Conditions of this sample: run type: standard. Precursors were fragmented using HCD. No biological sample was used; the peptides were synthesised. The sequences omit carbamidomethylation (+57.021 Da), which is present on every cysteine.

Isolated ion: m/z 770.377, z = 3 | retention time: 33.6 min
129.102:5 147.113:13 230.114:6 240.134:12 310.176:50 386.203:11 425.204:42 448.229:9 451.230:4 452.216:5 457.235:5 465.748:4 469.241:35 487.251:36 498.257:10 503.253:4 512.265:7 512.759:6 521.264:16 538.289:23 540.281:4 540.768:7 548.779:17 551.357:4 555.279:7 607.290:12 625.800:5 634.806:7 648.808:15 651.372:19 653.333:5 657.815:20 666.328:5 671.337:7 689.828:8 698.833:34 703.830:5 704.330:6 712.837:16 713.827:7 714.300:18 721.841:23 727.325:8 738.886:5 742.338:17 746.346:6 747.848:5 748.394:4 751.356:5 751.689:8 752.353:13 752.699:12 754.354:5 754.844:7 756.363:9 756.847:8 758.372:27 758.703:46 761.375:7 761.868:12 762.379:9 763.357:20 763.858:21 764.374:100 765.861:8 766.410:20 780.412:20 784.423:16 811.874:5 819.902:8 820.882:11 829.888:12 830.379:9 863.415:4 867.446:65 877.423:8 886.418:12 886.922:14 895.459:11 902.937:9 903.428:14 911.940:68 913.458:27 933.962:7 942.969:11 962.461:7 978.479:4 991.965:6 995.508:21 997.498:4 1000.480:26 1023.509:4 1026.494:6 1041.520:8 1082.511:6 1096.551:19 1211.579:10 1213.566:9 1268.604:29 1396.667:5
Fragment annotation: y1 +K 147.113 | y2 +Y 310.176 | y3 +D 425.204 | y4 +L 538.289 | y5 +L 651.372 | y6 +E 780.412 | y7 +S 867.446 | y8 +Q 995.508 | y8^2 498.257 | y9 +T 1096.551 | y9^2 548.779 | y10 +D 1211.579 | y11 +G 1268.604 | y11^2 634.806 | y12 +Q 1396.667 | y12^2 698.833 | y13^2 +E 763.357 | y14^2 +L 819.902 | y15^2 +S 863.415 | y16^2 +P 911.940 | y17^2 +T 962.461 | y18^2 +Q 1026.494 | b3 +EKQ 386.203 | b4 +T 487.251 | b6 +PS 671.337 | b7 +L 784.423 | b8 +E 913.458 | b8^2 457.235 | b9 +Q 1041.520 | b9^2 521.264 | b11 +GD 1213.566 | b11^2 607.290 | b12^2 +T 657.815 | b13^2 +Q 721.841 | b15^2 +SE 829.888 | b16^2 +L 886.418 | b17^2 +L 942.969 | b18^2 +D 1000.480 | y1-18 129.102 | y8-17 978.479 | y11-18^2 625.800 | y12-18^2 689.828 | y13-18^2 754.354 | y13-17^2 754.844 | y16-18^2 902.937 | y16-17^2 903.428 | b2-18 240.134 | b4-18 469.241 | b6-18 653.333 | b7-18 766.410 | b8-18 895.459 | b8-18^2 448.229 | b9-18 1023.509 | b9-18^2 512.265 | b10-18^2 540.768 | b12-18^2 648.808 | b13-18^2 712.837 | b14-18^2 756.363 | b14-17^2 756.847 | b15-18^2 820.882 | b16-18^2 877.423 | b17-18^2 933.962 | b18-17^2 991.965 | precursor-18^3 764.374 | QT internal 230.114 | PSLEQ internal 555.279 | y13^2 13C 763.858 | b16^2 13C 886.922
Match: EKQTPSLEQGDTQSELLDYK
Certainty: high
Modifications: none
Molecular formula: C98H157N25O39
Calculated mass: 2308.1071 Da
Intensity explained: 80%
Bond coverage: 18 of 19
Order not shown by the fragments: E1-K2